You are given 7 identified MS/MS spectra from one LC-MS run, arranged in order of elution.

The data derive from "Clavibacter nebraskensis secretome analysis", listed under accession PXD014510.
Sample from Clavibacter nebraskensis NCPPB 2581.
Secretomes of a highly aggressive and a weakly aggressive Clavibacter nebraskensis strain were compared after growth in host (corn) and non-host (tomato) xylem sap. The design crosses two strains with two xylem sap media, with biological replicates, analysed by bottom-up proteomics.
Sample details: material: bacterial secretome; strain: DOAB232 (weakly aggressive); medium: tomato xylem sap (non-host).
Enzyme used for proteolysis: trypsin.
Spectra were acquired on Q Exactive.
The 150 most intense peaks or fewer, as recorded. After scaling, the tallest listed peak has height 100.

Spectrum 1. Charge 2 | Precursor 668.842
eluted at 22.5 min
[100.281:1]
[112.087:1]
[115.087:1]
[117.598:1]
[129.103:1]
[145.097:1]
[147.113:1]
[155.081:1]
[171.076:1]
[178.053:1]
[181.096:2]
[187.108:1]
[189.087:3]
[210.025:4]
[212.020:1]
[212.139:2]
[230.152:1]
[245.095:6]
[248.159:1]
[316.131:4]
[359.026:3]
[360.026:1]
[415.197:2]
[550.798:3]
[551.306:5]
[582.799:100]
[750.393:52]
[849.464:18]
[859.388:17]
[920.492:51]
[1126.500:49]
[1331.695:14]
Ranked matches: {"TAPM(ox)AVTSNSITK": 0.90}
Ion assignments:
y11^2	582.799
y7	750.393
y9	920.492
y8	849.464
internal-PM(ox)	245.095
internal-APM(ox)	316.131
y11-64^2	550.798
internal-TS	189.087
internal-PM(ox)AV	415.197
y2	248.159
y2-18	230.152
a2	145.097
b2-18	155.081
y1	147.113
internal-TS-18	171.076
y1-18	129.103

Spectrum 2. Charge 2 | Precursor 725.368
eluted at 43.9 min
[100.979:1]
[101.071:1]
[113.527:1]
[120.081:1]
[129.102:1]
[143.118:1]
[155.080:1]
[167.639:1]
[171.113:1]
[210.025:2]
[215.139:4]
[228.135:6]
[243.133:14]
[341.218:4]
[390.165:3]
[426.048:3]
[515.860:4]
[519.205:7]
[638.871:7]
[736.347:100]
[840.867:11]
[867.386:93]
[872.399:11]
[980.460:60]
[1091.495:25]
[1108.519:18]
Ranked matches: {"LEVQIMPYEEAK": 0.90}
Ion assignments:
y6	736.347
y7	867.386
y8	980.460
y9-17	1091.495
y9	1108.519
b2	243.133
internal-PYEE	519.205
internal-VQ	228.135
a2	215.139
internal-VQI	341.218
internal-PYE	390.165
y1-18	129.102
immonium Q	101.071

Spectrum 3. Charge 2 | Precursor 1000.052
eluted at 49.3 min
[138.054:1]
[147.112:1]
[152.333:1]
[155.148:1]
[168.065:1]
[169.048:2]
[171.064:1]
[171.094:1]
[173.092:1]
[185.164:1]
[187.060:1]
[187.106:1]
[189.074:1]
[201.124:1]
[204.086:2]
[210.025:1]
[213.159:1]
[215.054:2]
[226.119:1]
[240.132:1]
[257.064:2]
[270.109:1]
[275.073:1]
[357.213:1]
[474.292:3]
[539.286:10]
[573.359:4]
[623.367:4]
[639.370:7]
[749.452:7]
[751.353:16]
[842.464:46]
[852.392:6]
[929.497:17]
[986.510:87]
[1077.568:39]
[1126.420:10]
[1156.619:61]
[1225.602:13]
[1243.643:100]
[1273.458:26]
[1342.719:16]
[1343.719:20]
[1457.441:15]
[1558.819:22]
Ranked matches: {"VILTTEVSGLGSPGDVVEVK": 0.90}
Ion assignments:
y13	1243.643
y10	986.510
y12	1156.619
y8	842.464
y14 iso1	1343.719
y9	929.497
y14	1342.719
b6-18	639.370
y5	573.359
y4	474.292
internal-PGD	270.109
y3-18	357.213
b2	213.159
a2	185.164
internal-VS	187.106
y1	147.112

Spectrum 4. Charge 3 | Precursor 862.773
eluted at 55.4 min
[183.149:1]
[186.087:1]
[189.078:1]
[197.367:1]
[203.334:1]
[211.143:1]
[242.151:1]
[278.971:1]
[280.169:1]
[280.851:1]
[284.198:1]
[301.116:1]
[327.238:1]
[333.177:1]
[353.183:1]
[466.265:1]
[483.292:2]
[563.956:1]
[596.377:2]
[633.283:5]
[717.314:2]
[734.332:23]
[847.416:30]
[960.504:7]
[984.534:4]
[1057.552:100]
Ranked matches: {"GIIQALTSAGVANDAM(ox)PIITGQDGEK": 0.90}
Ion assignments:
y10	1057.552
y8	847.416
y7	734.332
y9	960.504
y6	633.283
b6	596.377
b5	483.292
y3	333.177
b5-17	466.265
internal-IQ	242.151
internal-AND	301.116
b3	284.198
internal-PI-28	183.149
internal-PI	211.143
internal-AN	186.087

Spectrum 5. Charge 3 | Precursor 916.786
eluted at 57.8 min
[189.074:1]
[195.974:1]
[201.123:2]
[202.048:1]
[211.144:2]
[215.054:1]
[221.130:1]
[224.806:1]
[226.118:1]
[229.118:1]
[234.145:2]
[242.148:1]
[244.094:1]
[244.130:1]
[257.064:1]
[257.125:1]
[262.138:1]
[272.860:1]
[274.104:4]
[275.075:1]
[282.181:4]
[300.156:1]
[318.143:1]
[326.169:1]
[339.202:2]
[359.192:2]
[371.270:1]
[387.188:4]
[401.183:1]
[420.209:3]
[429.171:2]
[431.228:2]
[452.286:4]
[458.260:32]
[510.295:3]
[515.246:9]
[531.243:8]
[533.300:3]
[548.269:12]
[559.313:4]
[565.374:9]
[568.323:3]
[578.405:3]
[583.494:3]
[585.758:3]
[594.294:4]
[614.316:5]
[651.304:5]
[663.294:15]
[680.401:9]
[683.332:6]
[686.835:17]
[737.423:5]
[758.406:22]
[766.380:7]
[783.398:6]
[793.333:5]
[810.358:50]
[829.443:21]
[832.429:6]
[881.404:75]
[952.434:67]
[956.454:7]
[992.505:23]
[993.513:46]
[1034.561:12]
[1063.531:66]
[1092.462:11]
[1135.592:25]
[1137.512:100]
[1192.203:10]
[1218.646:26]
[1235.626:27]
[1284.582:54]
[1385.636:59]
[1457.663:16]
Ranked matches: {"EVPIAGILGDQQAATFGQAAFDQGESK": 0.90}
Ion assignments:
y11	1137.512
y8	881.404
y9	952.434
y13	1385.636
y12	1284.582
y7	810.358
y6	663.294
y5	548.269
b7	680.401
internal-PIAGIL	565.374
y5-17	531.243
y7-17	793.333
internal-PIA	282.181
internal-PIAGI	452.286
y4	420.209
b5	510.295
a2	201.123
internal-GDQQ	429.171
internal-PIAG	339.202
internal-PI	211.144
y2	234.145
internal-QQ	257.125
b2	229.118
b3	326.169
internal-DQ	244.094
internal-AAT-18	226.118
internal-AAT	244.130
internal-IAG	242.148
Probably mixed in: SADIQVM(ox)AGDSPLAAATAAYAAQTPVDK (3+, m/z 917.12): y2 262.138, b3 274.104, b4 387.188, y4 458.260, b5 515.246, b6 614.316, y7 758.406, y8 829.443, y9 992.505, y12 1235.626

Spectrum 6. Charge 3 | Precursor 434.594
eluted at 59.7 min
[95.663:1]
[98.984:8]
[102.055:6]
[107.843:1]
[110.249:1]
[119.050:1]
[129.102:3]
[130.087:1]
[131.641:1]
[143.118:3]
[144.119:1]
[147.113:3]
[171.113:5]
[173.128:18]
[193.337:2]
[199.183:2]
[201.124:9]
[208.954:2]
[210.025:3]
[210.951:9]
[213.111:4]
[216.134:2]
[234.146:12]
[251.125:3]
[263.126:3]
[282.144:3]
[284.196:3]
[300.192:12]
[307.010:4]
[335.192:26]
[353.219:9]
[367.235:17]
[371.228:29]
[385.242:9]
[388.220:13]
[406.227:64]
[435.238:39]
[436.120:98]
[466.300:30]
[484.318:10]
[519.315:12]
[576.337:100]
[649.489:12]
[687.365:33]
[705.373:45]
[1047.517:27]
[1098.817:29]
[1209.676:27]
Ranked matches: {"TVVALLEGIATSK": 0.99}
Ion assignments:
y6	576.337
y4	406.227
y7	705.373
y7-18	687.365
b5-18	466.300
b4	371.228
y3	335.192
a2	173.128
y4-18	388.220
b3	300.192
y5	519.315
y2	234.146
b5	484.318
b4-18	353.219
b2	201.124
immonium E	102.055
internal-VA	171.113
y1-18	129.102
internal-VA-28	143.118
internal-VAL	284.196
y1	147.113
y2-18	216.134
y1-17	130.087

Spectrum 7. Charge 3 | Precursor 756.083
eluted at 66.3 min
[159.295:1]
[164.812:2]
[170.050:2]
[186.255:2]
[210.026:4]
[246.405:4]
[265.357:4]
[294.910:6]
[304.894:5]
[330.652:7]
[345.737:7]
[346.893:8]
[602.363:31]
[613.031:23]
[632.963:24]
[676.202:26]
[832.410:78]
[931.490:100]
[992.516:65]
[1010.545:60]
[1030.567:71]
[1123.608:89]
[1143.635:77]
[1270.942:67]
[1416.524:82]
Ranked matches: {"VGQALTGPQSAILVVDDLATAAR": 0.90}
Ion assignments:
y9	931.490
b12	1123.608
y8	832.410
y11	1143.635
y10	1030.567
b11-18	992.516
b11	1010.545
y6	602.363